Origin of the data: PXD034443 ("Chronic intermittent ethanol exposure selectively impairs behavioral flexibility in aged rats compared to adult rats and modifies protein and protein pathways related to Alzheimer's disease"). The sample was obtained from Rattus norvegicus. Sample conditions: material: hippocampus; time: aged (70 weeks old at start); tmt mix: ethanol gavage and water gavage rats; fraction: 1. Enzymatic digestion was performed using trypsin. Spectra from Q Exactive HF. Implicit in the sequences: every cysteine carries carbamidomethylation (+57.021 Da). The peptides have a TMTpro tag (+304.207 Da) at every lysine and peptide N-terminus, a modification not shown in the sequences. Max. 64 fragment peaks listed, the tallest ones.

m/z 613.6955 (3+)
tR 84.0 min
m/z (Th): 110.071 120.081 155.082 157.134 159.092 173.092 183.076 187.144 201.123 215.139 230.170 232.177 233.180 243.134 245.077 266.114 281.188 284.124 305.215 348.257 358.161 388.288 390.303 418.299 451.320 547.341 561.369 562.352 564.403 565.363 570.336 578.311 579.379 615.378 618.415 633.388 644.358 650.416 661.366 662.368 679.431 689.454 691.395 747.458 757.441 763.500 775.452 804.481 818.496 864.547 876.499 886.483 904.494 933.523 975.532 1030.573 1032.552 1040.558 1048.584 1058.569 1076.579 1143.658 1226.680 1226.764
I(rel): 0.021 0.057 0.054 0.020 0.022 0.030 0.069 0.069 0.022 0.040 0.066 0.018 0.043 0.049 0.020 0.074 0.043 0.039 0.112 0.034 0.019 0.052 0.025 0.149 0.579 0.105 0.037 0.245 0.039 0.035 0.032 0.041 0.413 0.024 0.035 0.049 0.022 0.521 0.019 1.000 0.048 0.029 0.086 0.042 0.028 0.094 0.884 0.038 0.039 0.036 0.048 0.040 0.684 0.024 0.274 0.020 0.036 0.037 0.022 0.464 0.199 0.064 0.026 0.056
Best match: IEDLEATLAQK, firm
Mods: only the fixed ones
Calculated mass: 1838.0646 Da
Mass error: +0.0 ppm
Intensity explained: 83%
Precursor neutral mass: 1838.065 Da
Interpreted peaks: 451.32 is y1, 579.38 is y2, 650.42 is y3, 763.50 is y4, 864.55 is y5, 418.30 is b1, 547.34 is b2, 662.37 is b3, 775.45 is b4, 904.49 is b5, 975.53 is b6, 1076.58 is b7, 561.37 is y2-H2O, 562.35 is y2-NH3, 633.39 is y3-NH3, 644.36 is b3-H2O, 757.44 is b4-H2O, 886.48 is b5-H2O, 1058.57 is b7-H2O, 390.30 is a1, 747.46 is a4, 876.50 is a5, 1048.58 is a7, 155.08 is int AT-H2O, 173.09 is int AT, 187.14 is int TL-CO, 215.14 is int TL, 243.13 is int LE, 245.08 is int ED, 358.16 is int EDL, 305.22 is whole tag